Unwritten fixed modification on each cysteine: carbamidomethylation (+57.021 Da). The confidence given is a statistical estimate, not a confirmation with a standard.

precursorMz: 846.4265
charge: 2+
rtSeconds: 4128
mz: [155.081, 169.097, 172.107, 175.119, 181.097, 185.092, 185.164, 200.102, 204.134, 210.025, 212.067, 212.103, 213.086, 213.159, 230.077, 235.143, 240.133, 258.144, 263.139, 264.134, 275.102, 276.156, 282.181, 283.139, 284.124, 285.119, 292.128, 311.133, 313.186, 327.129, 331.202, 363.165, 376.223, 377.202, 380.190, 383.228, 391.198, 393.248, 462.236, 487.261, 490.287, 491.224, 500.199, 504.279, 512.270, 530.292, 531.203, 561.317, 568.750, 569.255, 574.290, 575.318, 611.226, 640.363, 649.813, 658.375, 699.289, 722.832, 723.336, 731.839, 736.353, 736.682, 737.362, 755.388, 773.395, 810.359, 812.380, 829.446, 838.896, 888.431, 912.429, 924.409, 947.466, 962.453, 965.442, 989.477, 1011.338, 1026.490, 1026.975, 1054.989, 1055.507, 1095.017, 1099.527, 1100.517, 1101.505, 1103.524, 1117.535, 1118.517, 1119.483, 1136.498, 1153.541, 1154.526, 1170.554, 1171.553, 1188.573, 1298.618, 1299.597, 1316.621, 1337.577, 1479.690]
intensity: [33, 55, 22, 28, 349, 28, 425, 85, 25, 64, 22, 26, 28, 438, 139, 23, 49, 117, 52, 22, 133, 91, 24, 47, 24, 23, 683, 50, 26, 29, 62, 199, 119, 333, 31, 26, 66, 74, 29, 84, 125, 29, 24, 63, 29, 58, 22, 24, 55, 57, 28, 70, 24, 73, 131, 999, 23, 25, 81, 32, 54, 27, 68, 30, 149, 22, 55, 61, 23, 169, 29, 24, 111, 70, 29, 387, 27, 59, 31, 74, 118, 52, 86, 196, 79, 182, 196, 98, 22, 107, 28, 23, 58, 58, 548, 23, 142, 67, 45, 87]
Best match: LVYQAQTDDPALTEK
Certainty: 0.99
Modifications: none
Molecular formula: C74H118N18O27
Intensity explained: 68%
Bonds covered: 12 of 14
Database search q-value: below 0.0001
From protein: DUF1638 domain-containing protein (SPO2162, Q5LRG6)
Residues: 170-184
Taxon: Ruegeria pomeroyi
Residues whose order the peaks leave open: L1-V2, E14-K15
Assignments: 276.156 (y2), 377.202 (y3), 490.287 (y4), 561.317 (y5), 658.375 (y6), 773.395 (y7), 888.431 (y8), 989.477 (y9), 1117.535 (y10), 1188.573 (y11), 1316.621 (y12), 1479.690 (y13), 213.159 (b2), 376.223 (b3), 504.279 (b4), 575.318 (b5), 258.144 (y2-H2O), 640.363 (y6-H2O), 755.388 (y7-H2O), 1099.527 (y10-H2O), 1100.517 (y10-NH3), 1170.554 (y11-H2O), 1171.553 (y11-NH3), 1299.597 (y12-NH3), 649.813 (y12-H2O^2), 731.839 (y13-NH3^2), 1298.618 (b12-NH3), 185.164 (a2), 169.097 (internal PA), 172.107 (internal QA-CO), 185.092 (internal DP-CO), 200.102 (internal QA), 213.086 (internal DP), 235.143 (internal VY-CO), 263.139 (internal VY), 264.134 (internal YQ-CO), 282.181 (internal PAL), 284.124 (internal DPA), 292.128 (internal YQ), 363.165 (internal YQA), 383.228 (internal PALT), 391.198 (internal VYQ), 462.236 (internal VYQA), 491.224 (internal YQAQ), 512.270 (internal PALTE)

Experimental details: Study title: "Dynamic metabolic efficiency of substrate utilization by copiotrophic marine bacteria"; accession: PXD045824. The study's record names Alteromonas macleodii and Ruegeria pomeroyi DSS-3. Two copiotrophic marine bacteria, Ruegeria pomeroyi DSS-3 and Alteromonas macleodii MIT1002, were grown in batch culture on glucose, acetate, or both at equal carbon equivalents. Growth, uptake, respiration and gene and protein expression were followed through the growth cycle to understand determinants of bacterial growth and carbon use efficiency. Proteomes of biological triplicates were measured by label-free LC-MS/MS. The digestion used trypsin. Instrument = Orbitrap Fusion.